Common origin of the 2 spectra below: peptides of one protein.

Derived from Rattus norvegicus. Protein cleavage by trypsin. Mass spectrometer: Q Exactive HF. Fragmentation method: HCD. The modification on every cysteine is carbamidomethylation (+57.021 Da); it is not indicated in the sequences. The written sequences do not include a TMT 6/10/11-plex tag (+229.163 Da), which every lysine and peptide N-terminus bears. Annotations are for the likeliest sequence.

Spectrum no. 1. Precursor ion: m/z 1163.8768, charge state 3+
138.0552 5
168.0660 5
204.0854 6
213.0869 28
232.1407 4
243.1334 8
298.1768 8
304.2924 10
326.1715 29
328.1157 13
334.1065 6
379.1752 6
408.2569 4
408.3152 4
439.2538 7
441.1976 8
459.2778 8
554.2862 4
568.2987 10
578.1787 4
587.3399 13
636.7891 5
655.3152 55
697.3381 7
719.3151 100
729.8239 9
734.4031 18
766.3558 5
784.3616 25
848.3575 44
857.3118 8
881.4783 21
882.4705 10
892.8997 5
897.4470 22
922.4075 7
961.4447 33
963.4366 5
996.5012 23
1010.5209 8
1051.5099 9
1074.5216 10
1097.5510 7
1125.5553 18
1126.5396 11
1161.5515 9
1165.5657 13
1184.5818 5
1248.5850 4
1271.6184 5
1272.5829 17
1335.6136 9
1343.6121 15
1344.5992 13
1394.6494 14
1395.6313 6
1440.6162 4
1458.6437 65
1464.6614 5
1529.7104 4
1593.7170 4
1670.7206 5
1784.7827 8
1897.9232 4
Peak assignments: y(2) +GR (232.1407), y(3) +M[Oxidation] (379.1752), y(6) +PNE (719.3151), y(7) +E (848.3575), y(8) +L (961.4447), y(9) +L (1074.5216), y(10) +S (1161.5515), y(11) +S (1248.5850), y(12) +S (1335.6136), y(13) +E (1464.6614), y(14) +E (1593.7170), b(2) +TQ (459.2778), b(3) +Q (587.3399), b(4) +F (734.4031), b(5) +F (881.4783), b(6) +D (996.5012), b(7) +E (1125.5553), b(8) +M[Oxidation] (1272.5829), b(9) +A (1343.6121), b(10) +D (1458.6437), b(12) +PD (1670.7206), y(6)-CH4SO (655.3152), y(7)-CH4SO (784.3616), y(8)-CH4SO (897.4470), y(9)-CH4SO (1010.5209), y(12)-CH4SO (1271.6184), y(14)-CH4SO (1529.7104), b(10)-CH4SO (1394.6494), b(10)-H2O (1440.6162), a(7) (1097.5510), internal DP (213.0869), internal LE (243.1334), internal PDL (326.1715), internal DPD (328.1157), internal M[Oxidation]AD (334.1065), internal PDLL (439.2538), internal DPDL (441.1976), internal PDLLE (568.2987), internal PDLLEE (697.3381)
Likeliest peptide: TQQFFDEM[Oxidation]ADPDLLEESSSLLEPNEM[Oxidation]GR (90%)

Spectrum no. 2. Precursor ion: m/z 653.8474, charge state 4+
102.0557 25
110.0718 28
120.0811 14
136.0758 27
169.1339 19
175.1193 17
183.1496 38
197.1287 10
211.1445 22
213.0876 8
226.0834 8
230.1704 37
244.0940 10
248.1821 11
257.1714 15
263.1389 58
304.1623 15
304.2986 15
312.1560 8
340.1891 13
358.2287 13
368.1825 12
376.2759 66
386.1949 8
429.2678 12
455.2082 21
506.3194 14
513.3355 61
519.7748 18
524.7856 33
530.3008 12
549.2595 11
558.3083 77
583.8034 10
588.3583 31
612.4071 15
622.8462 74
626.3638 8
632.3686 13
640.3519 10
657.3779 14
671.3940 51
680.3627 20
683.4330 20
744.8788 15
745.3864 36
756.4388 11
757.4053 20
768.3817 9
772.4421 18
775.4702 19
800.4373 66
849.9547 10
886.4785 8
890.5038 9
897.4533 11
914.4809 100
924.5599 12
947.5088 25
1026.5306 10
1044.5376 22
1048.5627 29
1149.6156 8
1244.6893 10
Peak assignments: y(1) +K (376.2759), y(2) +H (513.3355), y(2)++ (257.1714), y(3) +V (612.4071), y(4) +Y (775.4702), y(5) +D (890.5038), y(6) +G (947.5088), y(7) +T (1048.5627), y(7)++ (524.7856), y(9) +PV (1244.6893), y(9)++ (622.8462), y(10)++ +D (680.3627), y(11)++ +E (744.8788), y(13)++ +PL (849.9547), b(1) +Q (358.2287), b(2) +A (429.2678), b(3) +E (558.3083), b(4) +I (671.3940), b(5) +E (800.4373), b(6) +N (914.4809), b(6)-NH3 (897.4533), a(5) (772.4421), internal PV-CO (169.1339), internal PL-CO (183.1496), internal PV (197.1287), internal PL (211.1445), internal DP (213.0876), internal EN-H2O (226.0834), internal EN (244.0940), internal YV (263.1389), internal DPV (312.1560), internal PLE (340.1891), imm E (102.0557), imm H (110.0718), imm Y (136.0758), tag ion (230.1704)
Likeliest peptide: QAEIENPLEDPVTGDYVHK (99%)

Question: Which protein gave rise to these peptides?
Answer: V-type proton ATPase 116 kDa subunit a 1 (Atp6v0a1, P25286).

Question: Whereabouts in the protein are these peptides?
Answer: TQQFFDEMADPDLLEESSSLLEPNEMGR (135-162), QAEIENPLEDPVTGDYVHK (199-217).

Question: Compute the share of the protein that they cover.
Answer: Residue count: 47 covered of 838 total (6%).